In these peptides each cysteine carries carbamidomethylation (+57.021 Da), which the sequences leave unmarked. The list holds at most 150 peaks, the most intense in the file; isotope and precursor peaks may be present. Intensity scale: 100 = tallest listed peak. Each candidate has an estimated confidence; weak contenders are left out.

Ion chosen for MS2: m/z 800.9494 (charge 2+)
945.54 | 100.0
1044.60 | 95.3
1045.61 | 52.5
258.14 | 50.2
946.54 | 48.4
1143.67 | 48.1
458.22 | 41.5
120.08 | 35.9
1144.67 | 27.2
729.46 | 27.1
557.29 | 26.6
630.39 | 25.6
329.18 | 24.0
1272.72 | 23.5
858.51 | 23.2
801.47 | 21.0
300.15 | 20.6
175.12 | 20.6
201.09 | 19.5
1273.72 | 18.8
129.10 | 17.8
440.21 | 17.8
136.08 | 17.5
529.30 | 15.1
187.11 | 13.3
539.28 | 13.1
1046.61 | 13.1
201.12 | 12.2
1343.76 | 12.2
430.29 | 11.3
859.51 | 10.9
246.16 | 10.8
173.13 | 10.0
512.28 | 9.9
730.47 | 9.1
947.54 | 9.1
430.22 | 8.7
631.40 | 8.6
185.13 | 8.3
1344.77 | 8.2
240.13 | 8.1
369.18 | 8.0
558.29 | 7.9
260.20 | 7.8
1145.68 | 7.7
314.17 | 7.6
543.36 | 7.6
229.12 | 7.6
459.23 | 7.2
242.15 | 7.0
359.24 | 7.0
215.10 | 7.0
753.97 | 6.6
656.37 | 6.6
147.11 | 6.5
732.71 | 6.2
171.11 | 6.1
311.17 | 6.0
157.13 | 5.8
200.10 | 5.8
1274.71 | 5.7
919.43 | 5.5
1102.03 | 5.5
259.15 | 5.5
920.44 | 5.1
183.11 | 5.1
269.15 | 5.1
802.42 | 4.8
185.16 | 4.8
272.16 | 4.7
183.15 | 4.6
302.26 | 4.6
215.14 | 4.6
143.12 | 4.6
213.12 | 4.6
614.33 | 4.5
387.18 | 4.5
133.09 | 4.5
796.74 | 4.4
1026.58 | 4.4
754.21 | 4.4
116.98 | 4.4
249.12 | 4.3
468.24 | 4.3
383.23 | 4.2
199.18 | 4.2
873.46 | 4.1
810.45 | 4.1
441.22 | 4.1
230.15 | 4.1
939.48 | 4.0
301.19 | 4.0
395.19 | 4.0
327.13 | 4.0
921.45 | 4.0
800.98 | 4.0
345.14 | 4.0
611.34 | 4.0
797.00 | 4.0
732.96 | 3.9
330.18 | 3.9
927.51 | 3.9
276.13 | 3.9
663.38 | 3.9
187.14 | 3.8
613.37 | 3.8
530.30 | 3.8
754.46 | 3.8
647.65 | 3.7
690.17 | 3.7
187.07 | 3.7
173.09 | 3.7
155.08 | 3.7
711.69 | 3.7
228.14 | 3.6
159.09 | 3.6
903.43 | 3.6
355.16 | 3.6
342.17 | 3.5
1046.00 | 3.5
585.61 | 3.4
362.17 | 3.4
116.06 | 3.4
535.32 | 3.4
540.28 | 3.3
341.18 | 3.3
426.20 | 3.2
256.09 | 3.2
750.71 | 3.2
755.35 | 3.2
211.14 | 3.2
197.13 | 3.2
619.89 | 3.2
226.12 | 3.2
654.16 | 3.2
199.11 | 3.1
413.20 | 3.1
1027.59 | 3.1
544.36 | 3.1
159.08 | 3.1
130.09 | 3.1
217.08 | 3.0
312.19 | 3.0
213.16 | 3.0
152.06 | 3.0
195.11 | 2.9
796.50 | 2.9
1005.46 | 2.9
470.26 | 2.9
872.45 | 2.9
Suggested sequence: SGLAEVVSEVSLALAR (near certain, 99%)
Mass error: +0.7 ppm | Matched intensity: 68% | Cleavages seen: 12 of 15 | Protein match: Uncharacterized protein (Esi_0012_0182, D8LDM2) | Species: Ectocarpus siliculosus | Residues whose order the peaks leave open: S1-L3, L12-A13
Matched peaks:
internal-GL-28: 143.12
internal-LA-28: 157.13
internal-GL: 171.11
internal-AE-28: 173.09
internal-SL-28: 173.13
y1: 175.12
internal-SL-18: 183.11
internal-LA: 185.13
internal-VS: 187.11
internal-AE: 201.09
internal-SL: 201.12
internal-SE: 217.08
internal-EV: 229.12
a3: 230.15
b3-18: 240.13
internal-GLA: 242.15
y2: 246.16
b3: 258.14
b3 iso1: 259.15
internal-SLA: 272.16
internal-AEV: 300.15
a4: 301.19
b4-18: 311.17
internal-LAE: 314.17
b4: 329.18
b4 iso1: 330.18
y3: 359.24
b5-18: 440.21
b5-18 iso1: 441.22
b5: 458.22
b5 iso1: 459.23
a6: 529.30
a6 iso1: 530.30
b6-18: 539.28
b6-18 iso1: 540.28
y5: 543.36
y5 iso1: 544.36
b6: 557.29
y6-17: 613.37
y6: 630.39
y6 iso1: 631.40
y13-18^2: 663.38
y7: 729.46
y7 iso1: 730.47
y8: 858.51
y8 iso1: 859.51
y9: 945.54
y9 iso1: 946.54
y9 iso2: 947.54
y10: 1044.60
y10 iso1: 1045.61
y10 iso2: 1046.61
y11: 1143.67
y11 iso1: 1144.67
y11 iso2: 1145.68
y12: 1272.72
y12 iso1: 1273.72
y12 iso2: 1274.71
y13: 1343.76
y13 iso1: 1344.77

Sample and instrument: Species of origin: Ectocarpus siliculosus. Digestion protease: trypsin. Setup: Q Exactive HF-X, HCD.